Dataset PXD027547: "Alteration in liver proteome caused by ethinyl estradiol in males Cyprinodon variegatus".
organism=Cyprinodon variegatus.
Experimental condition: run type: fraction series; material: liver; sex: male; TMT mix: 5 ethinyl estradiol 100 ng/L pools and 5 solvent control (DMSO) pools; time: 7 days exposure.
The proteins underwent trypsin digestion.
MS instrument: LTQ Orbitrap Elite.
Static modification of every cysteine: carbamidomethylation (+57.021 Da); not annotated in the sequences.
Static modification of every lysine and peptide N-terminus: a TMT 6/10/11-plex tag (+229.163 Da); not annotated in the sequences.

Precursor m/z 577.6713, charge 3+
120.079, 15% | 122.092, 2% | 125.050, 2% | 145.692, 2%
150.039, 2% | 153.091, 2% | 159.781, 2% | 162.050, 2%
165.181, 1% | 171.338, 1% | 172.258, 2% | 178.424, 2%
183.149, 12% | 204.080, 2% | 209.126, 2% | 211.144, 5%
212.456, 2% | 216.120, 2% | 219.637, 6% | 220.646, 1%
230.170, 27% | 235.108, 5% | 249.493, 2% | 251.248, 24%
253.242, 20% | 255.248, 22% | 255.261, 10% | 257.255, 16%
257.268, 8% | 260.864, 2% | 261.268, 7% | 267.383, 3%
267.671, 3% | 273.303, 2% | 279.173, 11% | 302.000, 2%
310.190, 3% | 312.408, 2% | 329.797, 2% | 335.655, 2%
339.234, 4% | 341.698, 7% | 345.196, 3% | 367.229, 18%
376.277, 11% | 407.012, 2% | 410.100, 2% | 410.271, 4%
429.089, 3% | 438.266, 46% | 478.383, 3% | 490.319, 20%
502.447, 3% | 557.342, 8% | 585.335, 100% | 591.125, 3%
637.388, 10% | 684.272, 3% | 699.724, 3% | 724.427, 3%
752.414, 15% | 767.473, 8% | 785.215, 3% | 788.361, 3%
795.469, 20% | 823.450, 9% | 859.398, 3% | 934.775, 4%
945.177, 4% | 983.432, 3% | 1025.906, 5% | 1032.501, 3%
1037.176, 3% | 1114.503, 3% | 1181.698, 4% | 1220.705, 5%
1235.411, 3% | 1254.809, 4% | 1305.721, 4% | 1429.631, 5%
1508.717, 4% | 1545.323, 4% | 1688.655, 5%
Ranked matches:
1. HAFPLLADFNK - high, 99%
Calculated mass: 1729.9921 Da | Error: -0.0 ppm | Share of listed intensity explained: 56% | Bond coverage: 10 of 10 | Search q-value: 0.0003 | Source protein: Uncharacterized protein (A0A3Q2G2J9) | Residues: 110-120 | Protein's organism: Cyprinodon variegatus | Precursor neutral mass: 1729.992 Da | Stretches of unproven order: none
What each peak is:
y1 +K: 376.277
y2 +N: 490.319
y3 +F: 637.388
y4 +D: 752.414
y5 +A: 823.450
b1 +H: 367.229
b2 +A: 438.266
b2++: 219.637
b3 +F: 585.335
b4++ +P: 341.698
b5 +L: 795.469
a1: 339.234
a2: 410.271
a3: 557.342
a5: 767.473
PL-CO internal: 183.149
PL internal: 211.144
imm. F: 120.079
cleaved tag: 230.170